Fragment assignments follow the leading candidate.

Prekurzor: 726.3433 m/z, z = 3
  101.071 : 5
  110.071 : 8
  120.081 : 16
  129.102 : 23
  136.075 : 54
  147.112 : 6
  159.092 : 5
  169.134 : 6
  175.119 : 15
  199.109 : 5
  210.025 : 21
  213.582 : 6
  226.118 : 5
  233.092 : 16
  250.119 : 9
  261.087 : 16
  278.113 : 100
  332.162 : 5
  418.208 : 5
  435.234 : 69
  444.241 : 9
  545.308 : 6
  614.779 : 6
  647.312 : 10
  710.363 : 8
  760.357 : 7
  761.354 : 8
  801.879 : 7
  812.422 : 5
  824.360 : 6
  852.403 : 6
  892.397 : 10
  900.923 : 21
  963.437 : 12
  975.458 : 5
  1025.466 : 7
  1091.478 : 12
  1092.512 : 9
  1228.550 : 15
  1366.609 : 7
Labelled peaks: [(175.119, "y1"), (435.234, "y3"), (647.312, "y5"), (761.354, "y6"), (892.397, "y7"), (963.437, "y8"), (1091.478, "y9"), (1228.550, "y10"), (614.779, "y10^2"), (801.879, "y14^2"), (852.403, "y15^2"), (900.923, "y16^2"), (278.113, "b2"), (418.208, "y3-NH3"), (261.087, "b2-NH3"), (250.119, "a2"), (199.109, "int PT"), (101.071, "immonium Q"), (110.071, "immonium H"), (120.081, "immonium F"), (136.075, "immonium Y")]
Proposed sequence: YNVPTGFGIHQAMNPDPYR
Assignment confidence: 0.99
Molecular formula: C98H141N27O28S
Mass error: -3.6 ppm
Precursor neutral mass: 2176.008 Da
Order taken from the database: Y1-N2, G6-I9, P15-D16, P17-Y18

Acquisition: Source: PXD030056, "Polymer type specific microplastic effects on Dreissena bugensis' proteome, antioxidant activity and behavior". Species sampled: Dreissena rostriformis bugensis. Sample details: material: digestive gland. Protease: trypsin. MS used: Q Exactive HF-X.